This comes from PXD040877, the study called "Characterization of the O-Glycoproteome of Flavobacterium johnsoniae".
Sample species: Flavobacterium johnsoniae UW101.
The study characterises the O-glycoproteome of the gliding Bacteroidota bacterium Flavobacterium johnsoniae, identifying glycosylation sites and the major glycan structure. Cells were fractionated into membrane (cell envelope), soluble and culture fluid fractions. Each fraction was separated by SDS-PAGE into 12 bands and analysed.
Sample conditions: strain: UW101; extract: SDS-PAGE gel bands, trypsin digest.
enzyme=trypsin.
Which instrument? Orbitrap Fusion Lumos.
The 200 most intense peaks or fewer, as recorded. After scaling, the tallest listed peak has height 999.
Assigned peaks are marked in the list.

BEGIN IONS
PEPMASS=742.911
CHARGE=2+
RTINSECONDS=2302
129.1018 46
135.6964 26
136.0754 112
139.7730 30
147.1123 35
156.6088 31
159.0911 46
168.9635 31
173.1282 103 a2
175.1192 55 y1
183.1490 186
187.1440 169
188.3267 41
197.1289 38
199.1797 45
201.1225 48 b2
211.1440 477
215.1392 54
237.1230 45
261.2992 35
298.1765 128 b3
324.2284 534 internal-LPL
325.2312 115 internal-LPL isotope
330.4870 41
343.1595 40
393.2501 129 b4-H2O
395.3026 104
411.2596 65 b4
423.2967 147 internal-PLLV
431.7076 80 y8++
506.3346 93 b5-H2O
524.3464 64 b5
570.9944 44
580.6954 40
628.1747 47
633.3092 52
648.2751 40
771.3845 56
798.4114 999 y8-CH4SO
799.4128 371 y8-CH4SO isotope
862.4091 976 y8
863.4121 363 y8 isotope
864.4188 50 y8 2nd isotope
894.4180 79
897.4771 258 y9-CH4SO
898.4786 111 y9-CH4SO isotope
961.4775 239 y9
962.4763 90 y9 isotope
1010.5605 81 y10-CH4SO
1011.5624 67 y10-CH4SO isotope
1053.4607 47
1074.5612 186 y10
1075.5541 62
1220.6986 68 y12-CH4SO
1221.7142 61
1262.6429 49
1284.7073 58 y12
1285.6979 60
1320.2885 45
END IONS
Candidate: SLPLLVPM[Oxidation]SEVAGR
Certainty: good, 90%
Modified residues: oxidation on M8; Bonds covered: 6 of 13; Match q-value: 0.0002; Order taken from the database: S1-L2, P7-G13